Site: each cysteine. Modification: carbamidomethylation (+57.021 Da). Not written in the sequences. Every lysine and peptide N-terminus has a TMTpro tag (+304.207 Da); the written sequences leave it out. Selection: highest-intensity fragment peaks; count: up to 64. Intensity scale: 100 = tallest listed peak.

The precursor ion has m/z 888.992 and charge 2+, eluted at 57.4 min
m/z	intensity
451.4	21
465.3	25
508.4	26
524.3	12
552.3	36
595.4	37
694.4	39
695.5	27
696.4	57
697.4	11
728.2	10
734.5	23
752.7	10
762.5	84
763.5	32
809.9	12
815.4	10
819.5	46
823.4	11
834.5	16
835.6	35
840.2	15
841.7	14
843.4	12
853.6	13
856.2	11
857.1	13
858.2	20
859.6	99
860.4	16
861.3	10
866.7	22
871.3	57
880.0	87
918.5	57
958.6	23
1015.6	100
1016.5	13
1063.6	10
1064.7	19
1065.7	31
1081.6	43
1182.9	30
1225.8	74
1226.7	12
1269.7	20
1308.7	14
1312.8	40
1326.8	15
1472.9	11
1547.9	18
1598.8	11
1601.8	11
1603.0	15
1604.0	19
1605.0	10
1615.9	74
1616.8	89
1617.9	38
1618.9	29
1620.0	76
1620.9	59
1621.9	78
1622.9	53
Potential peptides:
- CSPIGVYTSGK [almost certain, 99%]
Modified residues: only the fixed ones; Elemental formula: C66[13C]14H131N15[15N]4O23S; Calculated mass: 1775.9737 Da; Share of listed intensity explained: 50%; Cleavages seen: 9 of 10; Precursor neutral mass: 1775.969 Da
Identified fragments:
mz,ion
451.4,y1+
465.3,b1+
508.4,y2+
524.3,a2+
552.3,b2+
595.4,y3+
696.4,y4+
697.4,y4+ 13C
734.5,a4+
762.5,b4+
763.5,b4+ 13C
819.5,b5+
859.6,y5+
860.4,y5+ 13C
880.0,p-H2O++
918.5,b6+
958.6,y6+
1015.6,y7+
1016.5,y7+ 13C
1063.6,b7-H2O+
1081.6,b7+
1225.8,y9+
1226.7,y9+ 13C
1269.7,b9+
1308.7,b10-H2O+
1312.8,y10+
1326.8,b10+

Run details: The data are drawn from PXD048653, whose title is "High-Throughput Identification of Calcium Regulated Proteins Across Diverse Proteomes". Sample from Homo sapiens. Sample conditions: strain: HEK293T; material: cell lysate, soluble fraction after heating; treatment: thermal gradient 42-62 °C (PISA); fraction: 2. The protease here was trypsin. For these measurements the instrument was Orbitrap Eclipse and fragmentation was done by CID. Fragments were measured at unit resolution, so match them within 0.5 m/z.